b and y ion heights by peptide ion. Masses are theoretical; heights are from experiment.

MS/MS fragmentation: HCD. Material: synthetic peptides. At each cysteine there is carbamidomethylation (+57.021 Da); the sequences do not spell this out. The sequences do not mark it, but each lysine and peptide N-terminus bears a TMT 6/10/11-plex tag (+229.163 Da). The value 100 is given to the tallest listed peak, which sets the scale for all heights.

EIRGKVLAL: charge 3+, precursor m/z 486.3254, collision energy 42
132.102=45 "y1"
203.139=42 "y2"
314.703=16 "b3(2+)"
343.213=5 "b4(2+)"
359.213=100 "b1"
415.292=24 "y4"
472.297=42 "b2"
493.340=55 "y7(2+)"
521.842=8 "b5(2+)"
549.882=89 "y8(2+)"
571.377=21 "b6(2+)"
627.919=8 "b7(2+)"
685.419=32 "b4"
829.571=13 "y6"

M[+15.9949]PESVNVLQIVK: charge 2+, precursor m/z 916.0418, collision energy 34
376.276=100 "y1"
377.206=97 "b1"
475.344=62 "y2"
588.428=40 "y3"
603.301=9 "b3"
690.333=7 "b4"
716.487=39 "y4"
727.943=16 "y11(2+)"
789.401=9 "b5"
829.571=46 "y5"
903.444=12 "b6"
928.639=12 "y6"
1002.513=12 "b7"
1042.682=28 "y7"
1115.597=9 "b8"
1141.751=10 "y8"
1228.783=15 "y9"
1243.655=9 "b9"
1356.740=8 "b10"
1454.878=58 "y11"

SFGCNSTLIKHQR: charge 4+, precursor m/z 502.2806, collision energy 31
175.119=40 "y1"
220.622=4 "y3(2+)"
303.178=8 "y2"
304.198=2 "y5(3+)"
317.202=10 "b1"
341.892=10 "y6(3+)"
375.575=4 "y7(3+)"
399.251=29 "y4(2+)"
404.586=6 "y8(3+)"
440.236=12 "y3"
442.600=4 "y9(3+)"
455.793=67 "y5(2+)"
464.271=31 "b2"
495.943=6 "y10(3+)"
512.335=100 "y6(2+)"
521.292=67 "b3"
562.859=90 "y7(2+)"
606.375=73 "y8(2+)"
663.396=56 "y9(2+)"
681.323=42 "b4"
743.411=2 "y10(2+)"
783.939=2 "b10(2+)"
795.366=19 "b5"
882.398=4 "b6"
983.445=2 "b7"

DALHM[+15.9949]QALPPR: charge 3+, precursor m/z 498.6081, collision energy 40
175.119=51 "y1"
185.116=1 "y3(2+)"
272.172=8 "y2"
333.692=45 "b4(2+)"
345.197=26 "b1"
369.224=43 "y3"
407.210=13 "b5(2+)"
416.234=53 "b2"
471.239=10 "b6(2+)"
482.309=18 "y4"
506.758=4 "b7(2+)"
529.318=100 "b3"
553.346=28 "y5"
575.313=1 "y10(2+)"
660.353=3 "b10(2+)"
666.377=11 "b4"
681.404=19 "y6"
813.413=2 "b5"